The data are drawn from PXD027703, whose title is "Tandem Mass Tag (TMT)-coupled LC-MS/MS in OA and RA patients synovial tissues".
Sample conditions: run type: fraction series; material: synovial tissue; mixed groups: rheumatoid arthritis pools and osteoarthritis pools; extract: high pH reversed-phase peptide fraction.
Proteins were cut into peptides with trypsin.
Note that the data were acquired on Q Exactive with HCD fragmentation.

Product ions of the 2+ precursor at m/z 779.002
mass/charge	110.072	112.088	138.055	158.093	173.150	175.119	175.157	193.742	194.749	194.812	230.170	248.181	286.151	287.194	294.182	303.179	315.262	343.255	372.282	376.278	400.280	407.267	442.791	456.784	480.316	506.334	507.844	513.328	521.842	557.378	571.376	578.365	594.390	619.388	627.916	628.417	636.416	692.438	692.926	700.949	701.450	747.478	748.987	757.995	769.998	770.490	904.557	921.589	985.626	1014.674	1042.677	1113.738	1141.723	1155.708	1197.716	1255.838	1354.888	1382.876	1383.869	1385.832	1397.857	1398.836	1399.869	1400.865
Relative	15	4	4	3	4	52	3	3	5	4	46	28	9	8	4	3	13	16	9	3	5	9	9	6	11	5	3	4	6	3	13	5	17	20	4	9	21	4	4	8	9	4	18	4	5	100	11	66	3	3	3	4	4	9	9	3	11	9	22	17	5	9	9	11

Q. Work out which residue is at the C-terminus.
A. R (arginine).

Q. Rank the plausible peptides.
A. [+229.1629]-LHRPPVIVLQR
Estimated confidence: confident, 99%

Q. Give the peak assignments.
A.
770.49 precursor-NH3++
921.59 y8
175.12 y1
230.17 whole tag
636.42 b3
619.39 b3-NH3
343.26 b1
110.07 H immonium
571.38 b8++
315.26 a1
904.56 y8-NH3
480.32 b2
1354.89 a10
286.15 y2-NH3
407.27 int PPVI
1197.72 y10-NH3
1382.88 b10
628.42 y5
456.78 b6-NH3++
521.84 b7++
770.00 precursor-H2O++
506.33 int PPVIV
627.92 b9++
513.33 b7-NH3++
112.09 R-NH3 immonium
294.18 int PPV
303.18 y2
1042.68 b7
1014.67 a7
158.09 y1-NH3

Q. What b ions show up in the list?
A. b1, b2, b3, b7, b8, b9 and b10.

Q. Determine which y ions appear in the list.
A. y1, y2, y5 and y8.